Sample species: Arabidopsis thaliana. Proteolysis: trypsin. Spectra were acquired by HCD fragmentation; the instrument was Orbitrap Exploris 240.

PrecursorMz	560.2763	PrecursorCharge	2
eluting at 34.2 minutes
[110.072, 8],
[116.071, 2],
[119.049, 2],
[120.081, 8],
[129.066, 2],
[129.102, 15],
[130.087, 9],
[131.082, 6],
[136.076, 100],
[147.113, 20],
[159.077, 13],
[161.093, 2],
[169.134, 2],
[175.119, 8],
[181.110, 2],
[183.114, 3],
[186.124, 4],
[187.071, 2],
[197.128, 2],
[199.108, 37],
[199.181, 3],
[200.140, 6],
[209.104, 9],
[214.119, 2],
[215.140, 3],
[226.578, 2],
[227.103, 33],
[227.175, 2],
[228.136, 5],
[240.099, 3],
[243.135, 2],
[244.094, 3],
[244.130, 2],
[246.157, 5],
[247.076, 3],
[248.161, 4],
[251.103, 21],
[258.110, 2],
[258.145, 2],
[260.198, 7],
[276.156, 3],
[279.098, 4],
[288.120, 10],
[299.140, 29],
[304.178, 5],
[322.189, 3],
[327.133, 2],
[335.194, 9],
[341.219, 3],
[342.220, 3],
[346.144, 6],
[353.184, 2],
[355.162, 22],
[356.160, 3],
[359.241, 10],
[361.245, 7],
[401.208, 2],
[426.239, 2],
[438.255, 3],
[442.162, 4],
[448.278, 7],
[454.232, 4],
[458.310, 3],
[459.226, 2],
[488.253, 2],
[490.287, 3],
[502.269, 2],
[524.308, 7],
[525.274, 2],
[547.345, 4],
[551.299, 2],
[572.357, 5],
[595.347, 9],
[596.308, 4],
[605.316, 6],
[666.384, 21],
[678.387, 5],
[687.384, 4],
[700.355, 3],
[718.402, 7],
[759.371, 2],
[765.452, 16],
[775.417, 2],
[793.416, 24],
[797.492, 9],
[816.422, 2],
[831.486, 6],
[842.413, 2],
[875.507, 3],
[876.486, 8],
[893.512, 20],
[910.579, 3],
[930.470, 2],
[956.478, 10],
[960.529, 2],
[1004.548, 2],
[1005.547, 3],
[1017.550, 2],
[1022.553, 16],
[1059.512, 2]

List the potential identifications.
YYDMVLSTK - 0.99

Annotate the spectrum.
147.113 [y1]; 248.161 [y2]; 335.194 [y3]; 448.278 [y4]; 547.345 [y5]; 678.387 [y6]; 793.416 [y7]; 956.478 [y8]; 327.133 [b2]; 442.162 [b3]; 129.102 [y1-H2O]; 130.087 [y1-NH3]; 299.140 [a2]; 346.144 [int. DMV]; 459.226 [int. DMVL]; 136.076 [Imm-Y]